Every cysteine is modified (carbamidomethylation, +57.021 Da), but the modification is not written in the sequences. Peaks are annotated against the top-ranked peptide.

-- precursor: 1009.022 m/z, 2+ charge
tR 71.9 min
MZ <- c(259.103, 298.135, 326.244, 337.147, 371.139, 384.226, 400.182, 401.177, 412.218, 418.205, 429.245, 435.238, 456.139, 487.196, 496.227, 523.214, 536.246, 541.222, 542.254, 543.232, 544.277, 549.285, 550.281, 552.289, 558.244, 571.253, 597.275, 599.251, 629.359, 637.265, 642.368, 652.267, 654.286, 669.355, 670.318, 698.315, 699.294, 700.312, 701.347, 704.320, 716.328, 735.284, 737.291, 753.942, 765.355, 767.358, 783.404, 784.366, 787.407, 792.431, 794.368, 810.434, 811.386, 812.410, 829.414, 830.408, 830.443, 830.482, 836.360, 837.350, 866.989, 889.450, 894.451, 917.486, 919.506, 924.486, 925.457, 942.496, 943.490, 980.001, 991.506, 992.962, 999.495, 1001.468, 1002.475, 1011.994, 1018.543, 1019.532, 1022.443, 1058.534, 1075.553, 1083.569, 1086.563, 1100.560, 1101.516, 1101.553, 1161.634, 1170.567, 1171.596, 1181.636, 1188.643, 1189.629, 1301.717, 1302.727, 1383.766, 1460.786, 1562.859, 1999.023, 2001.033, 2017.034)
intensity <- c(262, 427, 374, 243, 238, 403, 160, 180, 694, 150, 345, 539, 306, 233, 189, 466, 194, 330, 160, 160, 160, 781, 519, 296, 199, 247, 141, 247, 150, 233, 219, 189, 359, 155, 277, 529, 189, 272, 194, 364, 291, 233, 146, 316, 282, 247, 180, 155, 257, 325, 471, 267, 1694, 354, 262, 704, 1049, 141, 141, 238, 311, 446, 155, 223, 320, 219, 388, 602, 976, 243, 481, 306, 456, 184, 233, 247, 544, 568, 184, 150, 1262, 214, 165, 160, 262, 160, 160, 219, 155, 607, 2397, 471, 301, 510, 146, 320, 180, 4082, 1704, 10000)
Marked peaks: 435.238 y3 +PYR | 549.285 y4 +N | 830.443 y7 +PLA | 917.486 y8 +S | 1018.543 y9 +T | 1075.553 y10 +G | 1188.643 y11 +L | 1301.717 y12 +I | 400.182 b4 | 558.244 b6 +GT | 716.328 b8 +GT | 829.414 b9 +I | 942.496 b10 +L | 999.495 b11 +G | 1100.560 b12 +T | 418.205 y3-NH3 | 1058.534 y10-NH3 | 1171.596 y11-NH3 | 642.368 y12-H2O²⁺ | 541.222 b6-NH3 | 698.315 b8-H2O | 699.294 b8-NH3 | 811.386 b9-H2O | 924.486 b10-H2O | 925.457 b10-NH3 | 1170.567 b13-NH3 | 259.103 a3 | 2017.034 precursor
Leading candidate: GDNIGTGTILGTSPLANPYR
Probability: 99%
Other contenders: none
Modifications: none | Molecular formula: C87H141N25O30 | Calculated monoisotopic mass: 2016.0276 Da | Intensity explained: 47% | Backbone bonds with an ion: 10 of 19 | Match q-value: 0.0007 | Organism: Flavobacterium johnsoniae | Measured neutral mass: 2016.029 Da

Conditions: Sample origin: Flavobacterium johnsoniae. Sample details: medium: CYE medium. Digestion of the proteins employed trypsin. The data come from timsTOF Pro.